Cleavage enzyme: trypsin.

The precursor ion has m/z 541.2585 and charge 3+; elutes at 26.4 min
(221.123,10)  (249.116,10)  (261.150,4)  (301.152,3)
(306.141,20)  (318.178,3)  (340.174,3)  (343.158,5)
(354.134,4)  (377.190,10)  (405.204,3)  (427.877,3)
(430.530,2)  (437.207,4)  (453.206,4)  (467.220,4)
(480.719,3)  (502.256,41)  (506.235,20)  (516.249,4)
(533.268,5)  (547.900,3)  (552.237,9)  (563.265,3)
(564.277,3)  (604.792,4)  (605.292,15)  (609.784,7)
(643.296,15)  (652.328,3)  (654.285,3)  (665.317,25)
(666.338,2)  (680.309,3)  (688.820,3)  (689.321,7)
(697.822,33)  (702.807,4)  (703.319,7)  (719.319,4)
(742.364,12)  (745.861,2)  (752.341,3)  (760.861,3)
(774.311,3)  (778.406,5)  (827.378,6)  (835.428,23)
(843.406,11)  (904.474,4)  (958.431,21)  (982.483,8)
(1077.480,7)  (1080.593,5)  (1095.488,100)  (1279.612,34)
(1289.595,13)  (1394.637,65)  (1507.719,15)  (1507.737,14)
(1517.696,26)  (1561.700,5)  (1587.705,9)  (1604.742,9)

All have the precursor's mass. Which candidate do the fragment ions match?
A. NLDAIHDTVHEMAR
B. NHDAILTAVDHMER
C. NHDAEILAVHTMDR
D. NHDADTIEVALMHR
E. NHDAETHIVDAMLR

A

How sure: 99%
Peak annotations: 1095.49 y_9 | 1394.64 y_12 | 1279.61 y_11 | 697.82 y_12^2 | 958.43 y_8 | 506.24 y_4 | 643.30 y_5 | 1507.74 y_13 | 742.36 y_6 | 843.41 y_7 | 377.19 y_3 | 1077.48 y_9-H2O | 343.16 b_3 | 453.21 internal HDTV | 467.22 internal IHDT | 604.79 y_10^2 | 680.31 b_12-NH3^2 | 688.82 b_12^2 | 745.86 y_13-NH3^2